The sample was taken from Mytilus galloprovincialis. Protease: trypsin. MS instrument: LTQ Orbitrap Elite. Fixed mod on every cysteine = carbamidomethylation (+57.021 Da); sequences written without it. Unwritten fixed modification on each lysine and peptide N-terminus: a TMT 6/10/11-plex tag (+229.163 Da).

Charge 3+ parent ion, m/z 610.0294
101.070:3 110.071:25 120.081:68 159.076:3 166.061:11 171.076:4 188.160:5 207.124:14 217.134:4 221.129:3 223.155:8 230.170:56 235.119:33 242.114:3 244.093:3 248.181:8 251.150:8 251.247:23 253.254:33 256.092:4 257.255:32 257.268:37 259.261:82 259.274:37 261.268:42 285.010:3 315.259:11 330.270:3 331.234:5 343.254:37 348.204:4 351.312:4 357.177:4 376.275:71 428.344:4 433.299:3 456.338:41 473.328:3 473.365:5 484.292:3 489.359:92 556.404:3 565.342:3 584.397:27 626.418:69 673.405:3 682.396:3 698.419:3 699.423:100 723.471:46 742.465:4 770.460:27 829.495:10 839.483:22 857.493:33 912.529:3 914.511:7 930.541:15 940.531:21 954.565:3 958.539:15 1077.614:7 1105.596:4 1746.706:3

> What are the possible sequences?
LLQDASTFPHLK, 0.99

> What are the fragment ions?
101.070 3 imm. Q
110.071 25 imm. H
120.081 68 imm. F
159.076 3 AS internal
166.061 11 ?
171.076 4 ?
188.160 5 ?
207.124 14 PH-28 internal
217.134 4 ?
221.129 3 ?
223.155 8 HL-28 internal
230.170 56 tag ion
235.119 33 PH internal
242.114 3 ?
244.093 3 QD internal
248.181 8 ?
251.150 8 HL internal
251.247 23 ?
253.254 33 ?
256.092 4 ?
257.255 32 ?
257.268 37 ?
259.261 82 ?
259.274 37 ?
261.268 42 ?
285.010 3 ?
315.259 11 a1
330.270 3 ?
331.234 5 ?
343.254 37 b1
348.204 4 PHL internal
351.312 4 ?
357.177 4 LQD internal
376.275 71 y1
428.344 4 a2
433.299 3 ?
456.338 41 b2
473.328 3 ?
473.365 5 ?
484.292 3 ?
489.359 92 y2
556.404 3 a3
565.342 3 ?
584.397 27 b3
626.418 69 y3
673.405 3 ?
682.396 3 b4-17
698.419 3 ?
699.423 100 b4
723.471 46 y4
742.465 4 a5
770.460 27 b5
829.495 10 a6
839.483 22 b6-18
857.493 33 b6
912.529 3 ?
914.511 7 ?
930.541 15 a7
940.531 21 b7-18
954.565 3 y6-17
958.539 15 b7
1077.614 7 ?
1105.596 4 ?
1746.706 3 ?

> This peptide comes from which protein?
Methyltransferase type 11 domain-containing protein (MGAL_10B010364, A0A8B6C7T2), residues 269 to 280 (not unique: other genes encoding it, 1).

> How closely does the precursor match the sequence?
The calculated value is m/z 610.0293, and the resulting error is +0.2 ppm.

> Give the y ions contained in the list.
y1, y2, y3 and y4.